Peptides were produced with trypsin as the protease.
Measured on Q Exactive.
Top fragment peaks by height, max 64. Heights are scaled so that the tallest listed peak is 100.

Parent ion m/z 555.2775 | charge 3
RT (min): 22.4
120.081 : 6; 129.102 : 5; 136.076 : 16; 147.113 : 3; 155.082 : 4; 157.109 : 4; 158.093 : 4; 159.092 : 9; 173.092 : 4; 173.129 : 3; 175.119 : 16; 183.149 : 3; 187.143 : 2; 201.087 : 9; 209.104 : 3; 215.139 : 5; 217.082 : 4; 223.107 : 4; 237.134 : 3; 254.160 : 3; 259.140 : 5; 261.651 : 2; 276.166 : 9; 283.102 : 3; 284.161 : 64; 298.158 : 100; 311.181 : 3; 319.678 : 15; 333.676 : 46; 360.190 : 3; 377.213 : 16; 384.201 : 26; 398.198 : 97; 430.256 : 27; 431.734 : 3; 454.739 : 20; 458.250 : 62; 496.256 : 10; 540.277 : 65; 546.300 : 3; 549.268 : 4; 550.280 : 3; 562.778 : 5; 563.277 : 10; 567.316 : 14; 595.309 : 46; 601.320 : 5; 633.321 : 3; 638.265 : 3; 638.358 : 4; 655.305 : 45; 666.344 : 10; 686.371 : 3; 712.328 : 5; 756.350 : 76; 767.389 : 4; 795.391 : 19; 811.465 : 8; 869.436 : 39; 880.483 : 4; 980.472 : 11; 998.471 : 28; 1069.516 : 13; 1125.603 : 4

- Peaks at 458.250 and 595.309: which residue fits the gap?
  The distance between the peaks is 137.059, which fits the residue mass of histidine (H), 137.059.

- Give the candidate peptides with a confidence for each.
  RPGFHAELTDYTTR - 99%

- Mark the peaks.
  * 298.158 = b5++
* 398.198 = b7++
* 756.350 = y6
* 540.277 = y4
* 458.250 = b4
* 333.676 = b6++
* 595.309 = b5
* 655.305 = y5
* 869.436 = y7
* 998.471 = y8
* 430.256 = a4
* 454.739 = b8++
* 795.391 = b7
* 136.076 = Y immonium
* 175.119 = y1
* 377.213 = y3
* 567.316 = a5
* 1069.516 = y9
* 980.472 = y8-H2O
* 666.344 = b6
* 496.256 = b9-H2O++
* 201.087 = internal-AE
* 276.166 = y2
* 120.081 = F immonium
* 215.139 = internal-LT
* 259.140 = y2-NH3
* 562.778 = b10++
* 173.092 = internal-AE-CO
* 158.093 = y1-NH3
* 217.082 = internal-TD
* 155.082 = internal-PG
* 157.109 = y1-H2O
* 549.268 = prec-H2O+++
* 767.389 = a7
* 311.181 = b3
* 209.104 = internal-HA
* 360.190 = y3-NH3
* 254.160 = b2
* 237.134 = b2-NH3
* 187.143 = internal-LT-CO

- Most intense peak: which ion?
  It is b5++ at m/z 298.158: the first 5 residues (RPGFH), charge 2+.